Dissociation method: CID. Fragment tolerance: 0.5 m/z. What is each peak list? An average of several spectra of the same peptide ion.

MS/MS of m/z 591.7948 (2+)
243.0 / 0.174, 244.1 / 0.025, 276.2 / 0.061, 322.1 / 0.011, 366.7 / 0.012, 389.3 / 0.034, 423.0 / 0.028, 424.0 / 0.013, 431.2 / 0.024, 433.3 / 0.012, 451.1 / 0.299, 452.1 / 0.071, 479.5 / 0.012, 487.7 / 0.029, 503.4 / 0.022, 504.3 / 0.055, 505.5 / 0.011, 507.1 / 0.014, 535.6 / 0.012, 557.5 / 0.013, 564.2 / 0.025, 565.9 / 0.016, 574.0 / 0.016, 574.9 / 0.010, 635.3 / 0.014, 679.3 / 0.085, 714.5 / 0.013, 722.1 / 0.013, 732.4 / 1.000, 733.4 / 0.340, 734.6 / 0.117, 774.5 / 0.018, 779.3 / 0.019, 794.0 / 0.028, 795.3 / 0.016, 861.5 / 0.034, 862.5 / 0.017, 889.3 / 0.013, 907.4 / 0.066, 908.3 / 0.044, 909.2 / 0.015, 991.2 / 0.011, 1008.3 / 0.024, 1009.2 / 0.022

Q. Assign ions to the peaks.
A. y2 +TR (276.2); y3 +I (389.3); y4 +D (504.3); y6 +PM (732.4); y7 +E (861.5); y7++ (431.2); y8++ +L (487.7); b4 (451.1); b6 +PM (679.3); b8 +DI (907.4); b4 13C (452.1); y6 13C (733.4); y7 13C (862.5); b8 13C (908.3)

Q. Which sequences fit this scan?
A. Q[Gln->pyro-Glu]PLEPMDITR
Assignment confidence: secure, 99%

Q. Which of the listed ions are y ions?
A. y2, y3, y4, y6, y7 and y8.